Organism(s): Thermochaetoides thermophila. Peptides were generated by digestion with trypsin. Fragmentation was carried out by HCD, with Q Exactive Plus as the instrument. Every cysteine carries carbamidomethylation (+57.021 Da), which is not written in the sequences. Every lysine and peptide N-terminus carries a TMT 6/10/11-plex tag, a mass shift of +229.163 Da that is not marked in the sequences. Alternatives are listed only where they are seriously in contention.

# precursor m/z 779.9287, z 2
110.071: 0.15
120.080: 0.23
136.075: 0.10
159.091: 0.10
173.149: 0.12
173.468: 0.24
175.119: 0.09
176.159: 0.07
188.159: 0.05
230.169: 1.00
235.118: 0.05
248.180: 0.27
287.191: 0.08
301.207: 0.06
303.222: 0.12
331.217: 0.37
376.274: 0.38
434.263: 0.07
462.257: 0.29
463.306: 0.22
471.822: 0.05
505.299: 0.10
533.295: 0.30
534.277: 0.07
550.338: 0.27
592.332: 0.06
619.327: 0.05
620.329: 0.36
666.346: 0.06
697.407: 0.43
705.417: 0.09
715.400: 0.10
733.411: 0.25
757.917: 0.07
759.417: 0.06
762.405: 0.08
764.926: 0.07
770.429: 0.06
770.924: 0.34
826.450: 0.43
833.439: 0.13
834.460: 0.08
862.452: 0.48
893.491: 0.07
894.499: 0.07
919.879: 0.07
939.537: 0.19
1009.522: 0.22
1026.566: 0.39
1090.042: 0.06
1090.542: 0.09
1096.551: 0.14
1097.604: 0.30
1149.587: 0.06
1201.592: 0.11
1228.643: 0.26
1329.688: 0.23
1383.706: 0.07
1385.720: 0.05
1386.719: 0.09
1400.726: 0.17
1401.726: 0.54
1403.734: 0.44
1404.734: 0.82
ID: TMASIEFSSK, probability 0.99
Modified residues: only the fixed ones
Theoretical neutral mass: 1557.8478 Da
Intensity explained: 60%
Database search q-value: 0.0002
Observed mass: 1557.843 Da
Order not shown by the fragments: none
Explained peaks:
- Imm-F, 120.08
- whole tag, 230.17
- a1, 303.22
- b1, 331.22
- y1, 376.27
- a2, 434.26
- b2, 462.26
- y2, 463.31
- a3, 505.30
- b3, 533.30
- y3, 550.34
- a4, 592.33
- b4, 620.33
- y4, 697.41
- a5, 705.42
- b5-H2O, 715.40
- b5, 733.41
- precursor-H2O++, 770.92
- y5, 826.45
- a6, 834.46
- b6, 862.45
- y6, 939.54
- b7, 1009.52
- y7, 1026.57
- b8, 1096.55
- y8, 1097.60
- y9, 1228.64